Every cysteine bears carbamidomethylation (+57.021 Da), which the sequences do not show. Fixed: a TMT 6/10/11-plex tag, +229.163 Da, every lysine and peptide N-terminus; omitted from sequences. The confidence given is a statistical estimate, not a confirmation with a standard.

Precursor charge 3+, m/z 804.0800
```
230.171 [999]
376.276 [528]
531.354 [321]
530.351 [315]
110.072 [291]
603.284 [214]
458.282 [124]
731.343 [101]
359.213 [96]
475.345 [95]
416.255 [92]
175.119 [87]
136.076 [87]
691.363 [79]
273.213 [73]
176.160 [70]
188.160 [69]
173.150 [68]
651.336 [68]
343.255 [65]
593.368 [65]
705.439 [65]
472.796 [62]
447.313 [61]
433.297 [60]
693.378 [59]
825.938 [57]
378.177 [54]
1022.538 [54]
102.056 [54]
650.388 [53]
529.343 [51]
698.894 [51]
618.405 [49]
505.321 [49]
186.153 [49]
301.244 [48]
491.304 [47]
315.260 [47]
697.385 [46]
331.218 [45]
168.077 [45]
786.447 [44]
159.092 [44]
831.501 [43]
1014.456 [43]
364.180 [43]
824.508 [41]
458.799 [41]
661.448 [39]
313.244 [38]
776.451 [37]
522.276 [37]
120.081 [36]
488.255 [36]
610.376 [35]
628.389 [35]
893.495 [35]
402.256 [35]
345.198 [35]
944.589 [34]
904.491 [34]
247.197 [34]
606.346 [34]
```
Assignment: EEDQPADRWTEYSVVK [0.90]
PTMs: only the fixed ones
Bond coverage: 9 of 15
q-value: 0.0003
Protein: Titin (Ttn, A2ASS6)
Species: Mus musculus
Order taken from the database: P5-D7, R8-E11, S13-V14
Peak assignments:
y1 +K: 376.276
y2 +V: 475.345
y4 +SV: 661.448
y5 +Y: 824.508
y9++: 698.894
y13++: 904.491
b1 +E: 359.213
b2 +E: 488.255
b3 +D: 603.284
b4 +Q: 731.343
b7 +PAD: 1014.456
a1: 331.218
immonium E: 102.056
immonium Y: 136.076
immonium W: 159.092
whole tag: 230.171

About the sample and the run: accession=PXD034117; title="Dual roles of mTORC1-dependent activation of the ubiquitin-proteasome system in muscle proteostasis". The sample originates from Mus musculus. The sample: material: skeletal muscle. Protease used: trypsin. The measurements were made on Q Exactive HF.